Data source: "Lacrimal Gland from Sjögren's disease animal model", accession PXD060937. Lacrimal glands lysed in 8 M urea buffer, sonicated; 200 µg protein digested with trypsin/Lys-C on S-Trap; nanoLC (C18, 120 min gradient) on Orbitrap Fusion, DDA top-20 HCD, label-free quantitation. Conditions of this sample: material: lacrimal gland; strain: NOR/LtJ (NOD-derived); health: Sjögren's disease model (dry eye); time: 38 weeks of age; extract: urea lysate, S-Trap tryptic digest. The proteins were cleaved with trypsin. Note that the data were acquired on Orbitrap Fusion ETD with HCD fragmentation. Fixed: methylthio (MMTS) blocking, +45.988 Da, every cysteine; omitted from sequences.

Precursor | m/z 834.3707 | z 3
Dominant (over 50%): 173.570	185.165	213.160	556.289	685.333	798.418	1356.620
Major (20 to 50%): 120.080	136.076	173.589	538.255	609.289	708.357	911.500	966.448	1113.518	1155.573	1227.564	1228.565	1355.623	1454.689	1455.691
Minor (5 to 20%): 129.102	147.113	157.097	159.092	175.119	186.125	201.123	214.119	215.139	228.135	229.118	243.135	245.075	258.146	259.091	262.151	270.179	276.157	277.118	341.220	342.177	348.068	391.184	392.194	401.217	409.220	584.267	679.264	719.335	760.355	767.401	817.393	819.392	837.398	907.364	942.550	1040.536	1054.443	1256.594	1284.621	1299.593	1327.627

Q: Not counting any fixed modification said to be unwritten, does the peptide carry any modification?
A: Negative.

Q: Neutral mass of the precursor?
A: (m/z − 1.00728) × 3 = 2500.090 Da.

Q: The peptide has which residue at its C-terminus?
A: R (arginine).

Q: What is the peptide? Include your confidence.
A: FACESIVEEYEDELIEFFSR
P(correct): 99%

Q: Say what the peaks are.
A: y5 685.333; y6 798.418; y4 556.289; immonium Y 136.076; immonium F 120.080; y7 911.500; y9 1155.573; y3 409.220; b6-H2O 679.264; y10 1284.621; y1 175.119; y2 262.151; y8 1040.536; b8-H2O 907.364; y3-NH3 392.194
Further peaks fit a co-eluting peptide: VLVGANFEEVAFDEK, 2+, precursor 833.92. Ions: y1 147.113; b2 213.160; y2 276.157; y3 391.184; y4 538.255; y5 609.289; y6 708.357; y7 837.398; y8 966.448; y9 1113.518; y10 1227.564; y12 1355.623; y13 1454.689